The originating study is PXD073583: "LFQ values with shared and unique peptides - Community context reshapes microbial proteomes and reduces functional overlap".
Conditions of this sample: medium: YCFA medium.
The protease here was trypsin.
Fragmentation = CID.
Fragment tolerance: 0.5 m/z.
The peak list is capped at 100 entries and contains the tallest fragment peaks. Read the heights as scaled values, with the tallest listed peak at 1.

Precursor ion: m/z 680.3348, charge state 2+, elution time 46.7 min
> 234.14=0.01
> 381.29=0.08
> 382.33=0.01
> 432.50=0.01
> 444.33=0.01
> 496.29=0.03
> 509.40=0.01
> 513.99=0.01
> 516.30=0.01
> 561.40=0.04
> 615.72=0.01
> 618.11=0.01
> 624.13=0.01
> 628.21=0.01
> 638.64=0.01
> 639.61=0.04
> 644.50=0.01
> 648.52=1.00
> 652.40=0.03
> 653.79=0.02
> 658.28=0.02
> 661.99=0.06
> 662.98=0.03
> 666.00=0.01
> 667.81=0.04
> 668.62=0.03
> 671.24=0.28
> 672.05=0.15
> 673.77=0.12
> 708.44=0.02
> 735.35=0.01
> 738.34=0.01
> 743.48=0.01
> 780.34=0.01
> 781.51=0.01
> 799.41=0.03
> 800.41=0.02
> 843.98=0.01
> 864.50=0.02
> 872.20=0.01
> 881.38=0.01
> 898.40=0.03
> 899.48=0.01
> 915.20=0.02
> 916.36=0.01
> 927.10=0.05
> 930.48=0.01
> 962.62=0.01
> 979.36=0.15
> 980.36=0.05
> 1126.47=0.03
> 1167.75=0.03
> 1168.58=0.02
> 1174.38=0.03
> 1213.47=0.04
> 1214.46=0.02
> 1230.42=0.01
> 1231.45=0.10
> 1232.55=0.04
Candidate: KGFEVM(+15.99)GVDFSK [0.99]
Modified residues: oxidation on M6; Molecular formula: C61H94N14O19S; Monoisotopic mass: 1358.6540 Da; Mass error: +0.7 ppm; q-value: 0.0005; Protein: Leucyl aminopeptidase (Aminopeptidase T) (SAMN02745229_00281, A0A1M5QEV9); Residues: 231-242; Stretches of unproven order: F3-E4, G7-V8, S11-K12
Marked peaks: 381.29 -> y3, 496.29 -> y4, 652.40 -> y6, 799.41 -> y7, 898.40 -> y8, 1174.38 -> y10, 1231.45 -> y11, 561.40 -> b5, 864.50 -> b8, 979.36 -> b9, 1126.47 -> b10, 671.24 -> parent-H2O^2+, 382.33 -> y3 iso1, 899.48 -> y8 iso1, 980.36 -> b9 iso1, 1232.55 -> y11 iso1